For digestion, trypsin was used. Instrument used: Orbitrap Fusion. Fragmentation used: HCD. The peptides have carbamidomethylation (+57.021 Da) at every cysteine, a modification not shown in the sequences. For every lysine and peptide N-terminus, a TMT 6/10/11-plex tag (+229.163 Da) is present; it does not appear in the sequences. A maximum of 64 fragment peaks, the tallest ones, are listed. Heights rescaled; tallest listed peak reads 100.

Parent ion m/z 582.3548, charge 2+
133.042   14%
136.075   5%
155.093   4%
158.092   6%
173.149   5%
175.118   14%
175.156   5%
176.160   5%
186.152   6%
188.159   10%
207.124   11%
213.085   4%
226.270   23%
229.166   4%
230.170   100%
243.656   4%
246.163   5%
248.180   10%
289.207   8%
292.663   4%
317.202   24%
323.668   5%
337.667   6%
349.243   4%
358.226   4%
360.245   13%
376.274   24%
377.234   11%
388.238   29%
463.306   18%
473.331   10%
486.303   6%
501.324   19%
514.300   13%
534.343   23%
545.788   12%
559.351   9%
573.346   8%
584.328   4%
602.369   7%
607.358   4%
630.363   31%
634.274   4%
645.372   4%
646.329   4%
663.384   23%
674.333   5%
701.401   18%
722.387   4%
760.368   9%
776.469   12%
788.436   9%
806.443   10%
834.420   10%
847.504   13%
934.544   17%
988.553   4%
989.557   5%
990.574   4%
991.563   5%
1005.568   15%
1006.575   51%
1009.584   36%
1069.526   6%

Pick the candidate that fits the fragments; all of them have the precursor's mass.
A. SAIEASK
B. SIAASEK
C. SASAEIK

Answer: A
How many b and y ions does each candidate match? 12 for A, 6 for B and 6 for C.

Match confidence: 99%
Fragment assignments: 376.274 (y1) | 463.306 (y2) | 534.343 (y3) | 663.384 (y4) | 776.469 (y5) | 847.504 (y6) | 317.202 (b1) | 388.238 (b2) | 501.324 (b3) | 630.363 (b4) | 701.401 (b5) | 788.436 (b6) | 645.372 (y4-H2O) | 289.207 (a1) | 360.245 (a2) | 473.331 (a3) | 602.369 (a4) | 573.346 (p-H2O(2+)) | 230.170 (cleaved tag)